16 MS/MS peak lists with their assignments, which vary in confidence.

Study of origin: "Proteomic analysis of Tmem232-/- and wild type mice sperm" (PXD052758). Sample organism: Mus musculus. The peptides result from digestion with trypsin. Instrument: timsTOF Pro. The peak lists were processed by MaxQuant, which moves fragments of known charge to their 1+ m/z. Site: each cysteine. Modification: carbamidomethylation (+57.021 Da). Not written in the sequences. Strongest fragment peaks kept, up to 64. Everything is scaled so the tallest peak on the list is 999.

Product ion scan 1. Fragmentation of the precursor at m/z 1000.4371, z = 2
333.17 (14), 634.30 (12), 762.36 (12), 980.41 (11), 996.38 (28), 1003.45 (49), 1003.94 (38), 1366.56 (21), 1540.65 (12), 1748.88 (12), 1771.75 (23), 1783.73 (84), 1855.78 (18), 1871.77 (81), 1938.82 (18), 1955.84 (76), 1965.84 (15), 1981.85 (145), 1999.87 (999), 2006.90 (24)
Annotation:
333.17: y3 +EGK
1999.87: prec
Assignment: GTAIEYATGCDIDWNEGK (confidence 60%) / none of these (confidence 40%)
Observed mass: 1998.860 Da

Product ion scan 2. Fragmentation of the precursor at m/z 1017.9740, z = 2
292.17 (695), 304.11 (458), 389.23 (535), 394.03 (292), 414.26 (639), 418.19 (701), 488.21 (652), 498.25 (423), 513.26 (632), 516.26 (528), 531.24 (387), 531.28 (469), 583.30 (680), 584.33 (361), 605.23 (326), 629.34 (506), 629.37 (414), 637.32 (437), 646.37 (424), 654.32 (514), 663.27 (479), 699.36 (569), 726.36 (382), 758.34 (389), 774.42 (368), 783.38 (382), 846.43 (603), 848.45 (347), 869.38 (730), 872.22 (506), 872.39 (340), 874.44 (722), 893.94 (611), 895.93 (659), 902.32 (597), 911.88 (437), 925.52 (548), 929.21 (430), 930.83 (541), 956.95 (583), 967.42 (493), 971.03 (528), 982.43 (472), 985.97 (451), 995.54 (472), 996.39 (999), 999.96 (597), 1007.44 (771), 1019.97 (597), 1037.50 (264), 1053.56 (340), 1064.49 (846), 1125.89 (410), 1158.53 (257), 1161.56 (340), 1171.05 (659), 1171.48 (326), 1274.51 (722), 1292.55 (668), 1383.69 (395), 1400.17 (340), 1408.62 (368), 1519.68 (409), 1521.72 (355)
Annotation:
654.32: y5
869.38: y7 +SQ
1292.55: y10 +MYE
1519.68: y12 +LN
911.88: y15 2+ +SSE
516.26: b5
874.44: b8 +LNM
1037.50: b9 +Y
292.17: y2-H2O
498.25: b5-H2O
726.36: b7-NH3
Assignment: VLSSELNMYESQSQEYK (confidence 90%)
PTMs: none | Elemental formula: C87H135N21O33S | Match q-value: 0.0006 | Protein match: Cilia- and flagella-associated protein 58 (Cfap58, B2RW38) | Location: 793-809 | Observed mass: 2033.933 Da

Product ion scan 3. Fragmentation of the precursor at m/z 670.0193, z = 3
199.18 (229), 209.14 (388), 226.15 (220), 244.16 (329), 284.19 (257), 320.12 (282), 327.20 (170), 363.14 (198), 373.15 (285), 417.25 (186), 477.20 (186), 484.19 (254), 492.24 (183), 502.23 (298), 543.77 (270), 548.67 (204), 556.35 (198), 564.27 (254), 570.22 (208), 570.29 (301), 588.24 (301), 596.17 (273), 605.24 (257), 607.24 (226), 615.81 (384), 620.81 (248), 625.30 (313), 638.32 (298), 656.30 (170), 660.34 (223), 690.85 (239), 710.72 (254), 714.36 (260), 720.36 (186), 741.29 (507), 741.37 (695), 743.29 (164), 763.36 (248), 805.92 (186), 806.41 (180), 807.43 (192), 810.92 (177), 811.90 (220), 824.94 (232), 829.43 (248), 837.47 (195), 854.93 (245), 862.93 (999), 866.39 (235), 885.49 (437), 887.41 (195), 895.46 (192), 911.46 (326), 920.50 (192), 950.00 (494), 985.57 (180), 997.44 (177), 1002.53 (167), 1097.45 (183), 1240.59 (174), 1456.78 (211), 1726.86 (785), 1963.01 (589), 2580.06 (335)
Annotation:
244.16: y2 +PK
556.35: y6
885.49: y9 +IES
805.92: y15 2+
862.93: y16 2+ +N
284.19: b3 +GLI
226.15: y2-H2O
Assignment: GLINELCSHVIESAGIAPK (confidence 90%)
PTMs: only the fixed ones | Elemental formula: C87H146N24O28S | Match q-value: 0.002 | Protein match: SPATA31 subfamily H member 1 (Spata31h1, A0A1W2P6U8) | Location: 436-454 | Observed mass: 2007.036 Da

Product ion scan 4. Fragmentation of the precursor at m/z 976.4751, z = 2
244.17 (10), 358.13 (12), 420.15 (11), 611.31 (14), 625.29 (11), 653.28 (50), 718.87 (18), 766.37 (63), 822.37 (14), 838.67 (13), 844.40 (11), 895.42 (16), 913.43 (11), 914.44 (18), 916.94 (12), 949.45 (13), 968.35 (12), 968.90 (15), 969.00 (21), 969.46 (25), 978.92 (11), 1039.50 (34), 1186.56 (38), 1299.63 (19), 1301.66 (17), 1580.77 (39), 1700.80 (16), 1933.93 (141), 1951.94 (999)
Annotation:
1039.50: y9
1186.56: y10 +F
1299.63: y11 +I
718.87: y12 2+ +H
1580.77: y14 +SG
653.28: b6
766.37: b7 +I
913.43: b8 +F
822.37: y7-NH3
895.42: b8-H2O
1700.80: b15-H2O
625.29: a6
1951.94: prec
Assignment: EIESGHIFTVNDQFTSK (confidence 90%)
PTMs: none | Elemental formula: C86H130N22O30 | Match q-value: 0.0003 | Observed mass: 1950.936 Da

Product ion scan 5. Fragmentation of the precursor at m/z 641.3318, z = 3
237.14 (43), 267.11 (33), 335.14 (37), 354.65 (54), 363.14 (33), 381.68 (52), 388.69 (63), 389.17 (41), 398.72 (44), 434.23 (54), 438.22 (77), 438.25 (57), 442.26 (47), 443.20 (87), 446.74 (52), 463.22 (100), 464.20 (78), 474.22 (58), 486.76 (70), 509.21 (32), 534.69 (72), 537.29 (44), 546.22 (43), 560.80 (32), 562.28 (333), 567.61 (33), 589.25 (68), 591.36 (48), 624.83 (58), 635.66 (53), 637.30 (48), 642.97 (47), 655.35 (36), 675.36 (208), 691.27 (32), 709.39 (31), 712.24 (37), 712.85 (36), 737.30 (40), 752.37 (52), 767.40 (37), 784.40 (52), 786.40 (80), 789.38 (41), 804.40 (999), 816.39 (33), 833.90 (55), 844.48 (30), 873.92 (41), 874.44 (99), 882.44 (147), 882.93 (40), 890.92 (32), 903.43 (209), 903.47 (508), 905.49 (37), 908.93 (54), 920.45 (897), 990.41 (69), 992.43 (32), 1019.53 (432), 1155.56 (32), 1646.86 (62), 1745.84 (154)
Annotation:
562.28: y4
675.36: y5 +I
804.40: y6 +E
903.47: y7 +V
920.45: b8
1019.53: b9 +V
874.44: b15 2+
786.40: y6-H2O
789.38: b7-NH3
903.43: b8-NH3
635.66: prec-NH3 3+
237.14: int. VH
267.11: int. HE
Assignment: VLVHENNNVVEIVQCR (confidence 90%)
PTMs: only the fixed ones | Elemental formula: C81H136N26O26S | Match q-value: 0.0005 | Protein match: Prostate and testis expressed 1 (Pate1, E9Q658) | Location: 33-48 | Observed mass: 1920.974 Da

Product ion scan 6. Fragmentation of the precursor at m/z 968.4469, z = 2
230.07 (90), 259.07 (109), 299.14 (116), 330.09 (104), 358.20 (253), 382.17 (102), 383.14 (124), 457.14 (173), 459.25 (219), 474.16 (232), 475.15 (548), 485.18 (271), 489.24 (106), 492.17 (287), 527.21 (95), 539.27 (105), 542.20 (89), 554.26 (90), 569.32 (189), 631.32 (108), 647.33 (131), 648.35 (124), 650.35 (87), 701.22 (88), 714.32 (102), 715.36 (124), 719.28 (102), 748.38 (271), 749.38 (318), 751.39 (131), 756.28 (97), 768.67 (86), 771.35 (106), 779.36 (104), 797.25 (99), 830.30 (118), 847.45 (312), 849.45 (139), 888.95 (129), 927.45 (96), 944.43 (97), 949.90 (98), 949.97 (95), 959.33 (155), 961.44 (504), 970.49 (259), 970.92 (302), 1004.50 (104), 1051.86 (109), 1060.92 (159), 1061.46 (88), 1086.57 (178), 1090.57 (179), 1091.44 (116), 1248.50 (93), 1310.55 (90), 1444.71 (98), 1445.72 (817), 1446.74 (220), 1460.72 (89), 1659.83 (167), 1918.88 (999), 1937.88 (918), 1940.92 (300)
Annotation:
358.20: y3 +PNK
459.25: y4 +T
647.33: y6 +ST
748.38: y7 +T
847.45: y8 +V
1444.71: y13
492.17: b4
259.07: b2-NH3
299.14: b3-CH4SO
474.16: b4-H2O
475.15: b4-NH3
959.33: b8-NH3
Assignment: QM[+15.9949]SEPEEELVTSTTPNK (confidence 90%)
PTMs: oxidation on M2 | Elemental formula: C79H130N20O34S | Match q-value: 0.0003 | Protein match: Sperm equatorial segment protein 1 (Spesp1, Q9D5A0) | Location: 173-189 | Observed mass: 1934.879 Da

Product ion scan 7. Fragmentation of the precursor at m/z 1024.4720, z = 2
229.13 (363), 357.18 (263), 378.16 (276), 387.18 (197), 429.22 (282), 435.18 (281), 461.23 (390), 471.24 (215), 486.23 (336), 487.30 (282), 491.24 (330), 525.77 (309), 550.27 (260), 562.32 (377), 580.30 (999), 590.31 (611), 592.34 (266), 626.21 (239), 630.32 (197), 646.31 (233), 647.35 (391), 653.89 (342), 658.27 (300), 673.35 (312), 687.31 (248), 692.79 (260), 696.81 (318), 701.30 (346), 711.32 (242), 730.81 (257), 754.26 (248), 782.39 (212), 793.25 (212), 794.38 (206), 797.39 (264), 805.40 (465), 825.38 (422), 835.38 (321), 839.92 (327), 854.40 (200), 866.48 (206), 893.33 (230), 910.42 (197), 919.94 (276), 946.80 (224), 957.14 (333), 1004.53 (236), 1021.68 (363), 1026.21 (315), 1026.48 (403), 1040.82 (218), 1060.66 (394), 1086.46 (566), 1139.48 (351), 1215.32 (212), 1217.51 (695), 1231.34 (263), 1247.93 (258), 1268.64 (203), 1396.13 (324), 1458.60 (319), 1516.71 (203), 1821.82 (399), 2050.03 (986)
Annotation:
580.30: y4
825.38: y6 +NM
1086.46: y8 +TC
701.30: y10 2+ +WE
1458.60: y11 +G
910.42: y14 2+ +TFL
590.31: b5
647.35: b6 +G
692.79: y10-NH3 2+
562.32: a5
Assignment: VETFLGWETCNMYELR (confidence 90%)
PTMs: only the fixed ones | Elemental formula: C91H134N22O28S2 | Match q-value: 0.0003 | Protein match: Phospholipid scramblase 3 (Plscr3, Q9JIZ9) | Location: 95-110 | Observed mass: 2046.929 Da

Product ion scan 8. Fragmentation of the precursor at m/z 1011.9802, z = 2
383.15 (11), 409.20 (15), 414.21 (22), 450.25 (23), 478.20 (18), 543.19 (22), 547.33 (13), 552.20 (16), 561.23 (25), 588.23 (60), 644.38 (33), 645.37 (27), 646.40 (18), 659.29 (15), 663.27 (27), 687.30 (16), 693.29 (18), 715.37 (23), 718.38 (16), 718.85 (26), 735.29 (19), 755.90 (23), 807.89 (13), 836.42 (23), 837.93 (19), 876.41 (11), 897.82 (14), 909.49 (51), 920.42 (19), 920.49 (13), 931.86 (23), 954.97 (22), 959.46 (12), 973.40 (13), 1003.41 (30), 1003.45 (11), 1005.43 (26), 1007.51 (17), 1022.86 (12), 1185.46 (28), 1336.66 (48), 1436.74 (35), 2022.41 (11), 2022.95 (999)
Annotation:
547.33: y5
644.38: y6 +P
909.49: y9 +GAH
1336.66: y14
718.38: y15 2+ +V
588.23: b6
687.30: b7 +V
1007.51: y10-NH3
837.93: y18-NH3 2+
Assignment: DSEQGAVGPASDGAHPVTTAR (confidence 90%)
PTMs: none | Elemental formula: C82H131N27O33 | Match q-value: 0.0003 | Protein match: Tenascin XB (Tnxb, A0A5F8MPH8) | Location: 1042-1062 | Observed mass: 2021.946 Da

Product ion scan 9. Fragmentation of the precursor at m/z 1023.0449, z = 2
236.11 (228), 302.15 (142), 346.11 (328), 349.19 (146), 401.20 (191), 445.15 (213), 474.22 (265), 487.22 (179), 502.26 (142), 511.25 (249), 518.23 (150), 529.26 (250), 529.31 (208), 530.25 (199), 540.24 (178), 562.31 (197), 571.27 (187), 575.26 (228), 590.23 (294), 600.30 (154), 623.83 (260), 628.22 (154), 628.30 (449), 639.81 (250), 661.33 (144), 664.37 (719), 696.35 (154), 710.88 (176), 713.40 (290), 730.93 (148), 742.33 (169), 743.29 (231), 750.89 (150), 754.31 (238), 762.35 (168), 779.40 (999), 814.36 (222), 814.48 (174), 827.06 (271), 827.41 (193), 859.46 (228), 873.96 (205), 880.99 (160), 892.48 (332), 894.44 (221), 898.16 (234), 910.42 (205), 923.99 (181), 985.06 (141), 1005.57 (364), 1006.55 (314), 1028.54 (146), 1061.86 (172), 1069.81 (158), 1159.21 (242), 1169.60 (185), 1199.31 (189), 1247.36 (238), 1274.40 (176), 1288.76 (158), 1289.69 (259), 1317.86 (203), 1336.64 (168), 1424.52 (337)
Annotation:
664.37: y5
779.40: y6 +D
892.48: y7 +I
1005.57: y8 +L
1288.76: y11 +GLL
628.30: b6
814.36: b8 +EG
540.24: b5-NH3
910.42: b9-NH3
600.30: a6
Assignment: AQEDLAEGLLLIDFEQLK (confidence 90%)
PTMs: none | Elemental formula: C92H149N21O31 | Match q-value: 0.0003 | Observed mass: 2044.075 Da

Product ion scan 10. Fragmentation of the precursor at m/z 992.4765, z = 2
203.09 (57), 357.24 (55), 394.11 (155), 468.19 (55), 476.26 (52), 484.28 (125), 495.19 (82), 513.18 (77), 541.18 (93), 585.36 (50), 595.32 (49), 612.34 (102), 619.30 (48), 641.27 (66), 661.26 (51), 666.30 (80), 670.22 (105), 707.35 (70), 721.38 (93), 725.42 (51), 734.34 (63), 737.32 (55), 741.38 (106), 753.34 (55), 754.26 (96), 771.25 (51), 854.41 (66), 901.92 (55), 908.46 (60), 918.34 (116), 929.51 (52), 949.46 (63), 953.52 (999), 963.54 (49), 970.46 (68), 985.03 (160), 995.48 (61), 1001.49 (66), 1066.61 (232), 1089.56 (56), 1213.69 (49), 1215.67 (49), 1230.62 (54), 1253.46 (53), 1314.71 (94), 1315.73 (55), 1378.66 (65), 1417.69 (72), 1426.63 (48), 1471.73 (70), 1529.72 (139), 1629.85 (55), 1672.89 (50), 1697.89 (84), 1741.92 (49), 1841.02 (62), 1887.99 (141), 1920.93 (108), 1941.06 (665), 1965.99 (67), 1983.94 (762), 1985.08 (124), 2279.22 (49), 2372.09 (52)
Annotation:
484.28: y4
612.34: y5 +Q
725.42: y6 +L
953.52: y8 +PM
1066.61: y9 +L
1213.69: y10 +F
1314.71: y11 +T
394.11: b3 +MM[+15.9949]D
541.18: b4 +F
670.22: b5 +E
918.34: b7 +TF
595.32: y5-NH3
513.18: a4
1983.94: prec
Assignment: MM[+15.9949]DFETFLPMLQHISK (confidence 50%) / M[+15.9949]MDFETFLPMLQHISK (confidence 50%)
The peaks do not settle the modification site.
Protein match: Myosin light chain 3 (Myl3, P09542) | Location: 117-132 | Observed mass: 1982.938 Da

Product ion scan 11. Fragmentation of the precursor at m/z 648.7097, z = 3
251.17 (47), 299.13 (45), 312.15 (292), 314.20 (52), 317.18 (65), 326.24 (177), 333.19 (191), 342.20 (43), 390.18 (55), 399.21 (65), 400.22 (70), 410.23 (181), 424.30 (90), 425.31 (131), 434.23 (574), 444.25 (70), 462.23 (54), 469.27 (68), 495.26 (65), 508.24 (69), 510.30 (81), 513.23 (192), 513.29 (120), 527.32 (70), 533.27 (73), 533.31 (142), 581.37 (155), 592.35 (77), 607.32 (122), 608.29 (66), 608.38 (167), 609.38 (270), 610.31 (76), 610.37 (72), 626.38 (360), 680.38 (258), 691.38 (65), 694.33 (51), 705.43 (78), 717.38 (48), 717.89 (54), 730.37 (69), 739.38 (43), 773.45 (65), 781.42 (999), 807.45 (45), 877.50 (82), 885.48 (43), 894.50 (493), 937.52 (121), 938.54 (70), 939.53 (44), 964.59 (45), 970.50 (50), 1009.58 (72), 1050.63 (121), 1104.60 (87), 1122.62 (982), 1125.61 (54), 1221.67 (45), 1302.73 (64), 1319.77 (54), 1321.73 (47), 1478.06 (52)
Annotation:
333.19: y2 +WK
434.23: y3 +T
533.31: y4 +V
680.38: y5 +F
781.42: y6 +T
894.50: y7 +L
1122.62: y9 +DI
1221.67: y10 +V
326.24: b3 +IIV
425.31: b4 +V
626.38: b6 +SN
937.52: b9 +PVD
1050.63: b10 +I
1104.60: y9-H2O
608.38: b6-H2O
705.43: b7-H2O
299.13: int. SNP
312.15: int. PVD
342.20: int. DIL
Assignment: IIVVSNPVDILTFVTWK (confidence 99%)
PTMs: none | Elemental formula: C94H150N20O24 | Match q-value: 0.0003 | Protein match: L-lactate dehydrogenase (Ldhal6b, Q8BVP2) | Location: 183-199 | Observed mass: 1943.107 Da

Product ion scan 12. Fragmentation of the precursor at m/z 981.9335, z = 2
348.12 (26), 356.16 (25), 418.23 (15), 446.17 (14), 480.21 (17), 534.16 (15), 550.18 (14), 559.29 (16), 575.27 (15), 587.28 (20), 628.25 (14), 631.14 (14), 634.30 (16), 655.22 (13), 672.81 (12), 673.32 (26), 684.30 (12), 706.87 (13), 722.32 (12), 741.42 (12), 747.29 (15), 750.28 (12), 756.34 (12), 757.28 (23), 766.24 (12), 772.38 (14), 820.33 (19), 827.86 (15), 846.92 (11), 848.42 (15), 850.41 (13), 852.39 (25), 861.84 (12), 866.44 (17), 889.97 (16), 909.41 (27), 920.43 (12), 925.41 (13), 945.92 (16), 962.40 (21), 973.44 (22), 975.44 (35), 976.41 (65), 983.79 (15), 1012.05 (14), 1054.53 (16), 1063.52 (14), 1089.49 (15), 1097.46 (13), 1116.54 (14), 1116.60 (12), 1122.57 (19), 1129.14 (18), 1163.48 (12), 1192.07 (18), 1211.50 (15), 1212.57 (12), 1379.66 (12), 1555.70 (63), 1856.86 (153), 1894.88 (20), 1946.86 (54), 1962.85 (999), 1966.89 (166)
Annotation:
673.32: y6
772.38: y7 +V
1122.57: y10 +VNH
1555.70: y14
766.24: b6-H2O
1962.85: prec
Assignment: FEMESCGVNHVEGGWPK (confidence 90%)
PTMs: only the fixed ones | Elemental formula: C85H123N23O27S2 | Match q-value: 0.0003 | Protein match: Dynein axonemal intermediate chain 2 (Dnai2, A2AC93) | Location: 67-83 | Observed mass: 1961.852 Da

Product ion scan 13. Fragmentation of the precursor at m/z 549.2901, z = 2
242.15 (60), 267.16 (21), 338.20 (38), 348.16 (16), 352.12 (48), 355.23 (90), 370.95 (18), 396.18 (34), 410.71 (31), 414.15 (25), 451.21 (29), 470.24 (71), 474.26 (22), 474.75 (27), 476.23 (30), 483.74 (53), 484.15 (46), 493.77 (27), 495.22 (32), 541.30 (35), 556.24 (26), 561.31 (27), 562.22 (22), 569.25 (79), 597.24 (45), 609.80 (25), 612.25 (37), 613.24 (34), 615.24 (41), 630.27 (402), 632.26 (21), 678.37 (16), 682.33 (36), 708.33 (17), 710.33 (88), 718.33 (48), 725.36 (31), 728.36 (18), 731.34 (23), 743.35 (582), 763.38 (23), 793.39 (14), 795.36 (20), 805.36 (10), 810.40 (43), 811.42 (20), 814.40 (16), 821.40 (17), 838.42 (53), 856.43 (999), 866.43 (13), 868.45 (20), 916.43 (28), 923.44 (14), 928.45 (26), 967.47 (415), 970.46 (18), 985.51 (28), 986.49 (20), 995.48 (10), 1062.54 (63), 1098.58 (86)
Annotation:
470.24: y4
630.27: y5 +C
743.35: y6 +L
856.43: y7 +L
242.15: b2 +LQ
355.23: b3 +L
814.40: b7
476.23: b8 2+ +H
396.18: y3-NH3
612.25: y5-H2O
613.24: y5-NH3
838.42: y7-H2O
967.47: y8-NH3
338.20: b3-NH3
Assignment: LQLLCGEHK (confidence 99%)
PTMs: only the fixed ones | Elemental formula: C47H80N14O14S | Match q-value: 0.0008 | Protein match: Metaxin-1 (Mtx1, P47802) | Location: 151-159 | Observed mass: 1096.566 Da

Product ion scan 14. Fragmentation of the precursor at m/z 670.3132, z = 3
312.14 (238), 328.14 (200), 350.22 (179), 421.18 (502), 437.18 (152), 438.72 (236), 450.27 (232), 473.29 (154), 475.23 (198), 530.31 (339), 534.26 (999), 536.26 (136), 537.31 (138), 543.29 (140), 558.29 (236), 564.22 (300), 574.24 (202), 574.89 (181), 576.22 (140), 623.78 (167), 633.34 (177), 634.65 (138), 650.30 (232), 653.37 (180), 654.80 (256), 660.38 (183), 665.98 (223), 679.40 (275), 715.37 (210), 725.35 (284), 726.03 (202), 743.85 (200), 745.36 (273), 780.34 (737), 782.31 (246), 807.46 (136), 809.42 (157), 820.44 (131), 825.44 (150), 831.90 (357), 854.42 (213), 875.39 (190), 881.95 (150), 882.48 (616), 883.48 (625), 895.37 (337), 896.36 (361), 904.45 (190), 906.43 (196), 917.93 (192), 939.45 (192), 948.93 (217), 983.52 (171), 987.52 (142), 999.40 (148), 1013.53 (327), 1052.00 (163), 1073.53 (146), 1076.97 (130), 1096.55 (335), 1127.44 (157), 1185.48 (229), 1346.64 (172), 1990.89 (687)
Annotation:
534.26: y4
780.34: y6 +DM
895.37: y7 +D
1127.44: y9 +MT
564.22: y9 2+
882.48: b8
1013.53: b9 +M
939.45: y16-NH3 2+
660.38: b6-H2O
807.46: b7-H2O
1096.55: b10-H2O
350.22: int. LHV
883.48: b8 isotope
Assignment: NILHVTFGMTDDMIMDR (confidence 90%)
PTMs: none | Elemental formula: C85H137N23O27S3 | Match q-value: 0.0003 | Protein match: Calaxin (Clxn, Q9D3N2) | Location: 56-72 | Observed mass: 2007.918 Da

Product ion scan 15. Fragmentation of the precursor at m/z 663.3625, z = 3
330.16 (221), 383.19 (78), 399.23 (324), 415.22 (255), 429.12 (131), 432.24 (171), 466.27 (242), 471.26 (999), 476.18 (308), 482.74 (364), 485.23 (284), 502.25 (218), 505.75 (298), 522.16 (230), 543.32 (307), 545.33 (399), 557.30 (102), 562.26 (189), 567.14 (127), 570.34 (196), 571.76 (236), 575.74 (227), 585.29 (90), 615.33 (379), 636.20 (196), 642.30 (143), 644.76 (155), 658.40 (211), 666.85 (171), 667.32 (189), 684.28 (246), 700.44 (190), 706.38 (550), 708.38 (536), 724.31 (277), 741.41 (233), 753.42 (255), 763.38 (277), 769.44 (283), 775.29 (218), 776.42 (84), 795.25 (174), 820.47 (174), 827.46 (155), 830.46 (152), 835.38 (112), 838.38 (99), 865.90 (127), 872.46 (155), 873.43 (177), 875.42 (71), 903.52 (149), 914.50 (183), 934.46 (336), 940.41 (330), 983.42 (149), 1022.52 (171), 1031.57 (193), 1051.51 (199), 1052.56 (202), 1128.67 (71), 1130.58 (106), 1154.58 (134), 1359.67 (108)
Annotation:
432.24: y4
545.33: y5 +L
658.40: y6 +I
830.46: y8 +DG
502.25: b4
615.33: b5 +L
415.22: y4-NH3
485.23: b4-NH3
Assignment: NHLHLLETSIDGILADVK (confidence 90%)
PTMs: none | Elemental formula: C88H146N24O28 | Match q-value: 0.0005 | Protein match: Laminin subunit gamma-2 (Lamc2, Q61092) | Location: 1152-1169 | Observed mass: 1987.066 Da

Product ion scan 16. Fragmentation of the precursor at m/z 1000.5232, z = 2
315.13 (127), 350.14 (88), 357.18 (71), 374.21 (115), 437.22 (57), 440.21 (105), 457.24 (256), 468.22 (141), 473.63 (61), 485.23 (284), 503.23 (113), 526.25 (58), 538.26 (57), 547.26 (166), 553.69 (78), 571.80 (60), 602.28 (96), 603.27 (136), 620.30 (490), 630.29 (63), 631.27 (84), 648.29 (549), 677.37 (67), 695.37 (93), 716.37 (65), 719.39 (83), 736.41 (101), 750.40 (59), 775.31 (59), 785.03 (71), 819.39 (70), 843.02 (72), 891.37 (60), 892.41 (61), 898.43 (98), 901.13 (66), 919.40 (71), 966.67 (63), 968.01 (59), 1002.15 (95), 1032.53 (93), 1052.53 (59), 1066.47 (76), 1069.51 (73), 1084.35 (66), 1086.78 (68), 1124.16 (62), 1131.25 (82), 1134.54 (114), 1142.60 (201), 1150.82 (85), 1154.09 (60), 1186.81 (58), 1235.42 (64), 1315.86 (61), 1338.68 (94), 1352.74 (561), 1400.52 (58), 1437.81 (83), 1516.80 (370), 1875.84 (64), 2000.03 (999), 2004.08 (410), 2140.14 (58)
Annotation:
547.26: y5
819.39: y8 +NSA
1142.60: y11 +PLL
571.80: y11 2+
1352.74: y13 +PL
315.13: b3 +GEQ
485.23: b5 +GL
648.29: b6 +Y
468.22: b5-NH3
630.29: b6-H2O
631.27: b6-NH3
457.24: a5
620.30: a6
2000.03: prec
374.21: int. LYP
Assignment: GEQGLYPLPLLNSALDDGK (confidence 90%)
PTMs: none | Elemental formula: C89H142N22O30 | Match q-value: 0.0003 | Protein match: Paired box protein Pax-8 (Pax8, Q00288) | Location: 258-276 | Observed mass: 1999.032 Da